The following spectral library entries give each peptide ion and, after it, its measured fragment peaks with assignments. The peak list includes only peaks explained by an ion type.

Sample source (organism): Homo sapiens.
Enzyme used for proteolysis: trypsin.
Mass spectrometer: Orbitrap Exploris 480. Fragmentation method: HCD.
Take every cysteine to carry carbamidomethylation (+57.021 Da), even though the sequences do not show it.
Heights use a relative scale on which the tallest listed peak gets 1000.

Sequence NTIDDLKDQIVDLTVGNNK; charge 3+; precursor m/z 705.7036
129.10[630] y1-H2O,
147.11[226] y1,
188.10[529] y3²⁺,
198.09[273] b2-H2O,
201.12[265] internal TV,
216.10[1000] b2,
244.13[176] y2-NH3,
261.16[179] y2,
311.17[178] b3-H2O,
432.22[661] y4,
531.29[529] y5,
632.34[707] y6,
745.43[410] y7,
800.43[194] b7,
860.45[645] y8,
893.96[233] y16²⁺,
942.49[327] y9-NH3,
959.52[611] y9,
1043.50[429] b9,
1315.67[192] y12
Confidence: very strong, 99%